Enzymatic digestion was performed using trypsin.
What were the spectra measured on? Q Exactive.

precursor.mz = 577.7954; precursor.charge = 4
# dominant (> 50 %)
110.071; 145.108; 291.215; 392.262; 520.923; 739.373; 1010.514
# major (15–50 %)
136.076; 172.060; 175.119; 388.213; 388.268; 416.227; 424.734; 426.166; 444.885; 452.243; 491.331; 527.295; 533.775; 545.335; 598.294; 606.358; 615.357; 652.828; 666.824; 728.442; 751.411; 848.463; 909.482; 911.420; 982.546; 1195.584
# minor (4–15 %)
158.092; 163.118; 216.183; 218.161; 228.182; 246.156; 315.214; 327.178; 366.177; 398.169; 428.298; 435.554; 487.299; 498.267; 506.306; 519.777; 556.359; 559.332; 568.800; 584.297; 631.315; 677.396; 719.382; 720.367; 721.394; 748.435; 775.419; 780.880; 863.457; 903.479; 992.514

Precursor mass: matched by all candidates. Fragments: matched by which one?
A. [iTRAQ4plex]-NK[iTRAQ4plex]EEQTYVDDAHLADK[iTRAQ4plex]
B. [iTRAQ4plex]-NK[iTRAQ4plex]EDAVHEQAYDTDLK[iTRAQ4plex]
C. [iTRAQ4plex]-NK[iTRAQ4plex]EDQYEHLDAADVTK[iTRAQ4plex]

It is C, [iTRAQ4plex]-NK[iTRAQ4plex]EDQYEHLDAADVTK[iTRAQ4plex]. The b and y ion matches total 1 for A, 3 for B and 18 for C.

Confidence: 90%
Fragment ions: 291.215: y1+ | 392.262: y2+ | 491.331: y3+ | 606.358: y4+ | 677.396: y5+ | 748.435: y6+ | 863.457: y7+ | 775.419: b4+ | 388.213: b4++ | 903.479: b5+ | 452.243: b5++ | 533.775: b6++ | 1195.584: b7+ | 598.294: b7++ | 666.824: b8++ | 444.885: b8+++ | 780.880: b10++ | 520.923: b10+++ | 366.177: int(HLD) | 110.071: imm(H) | 136.076: imm(Y) | 145.108: intact tag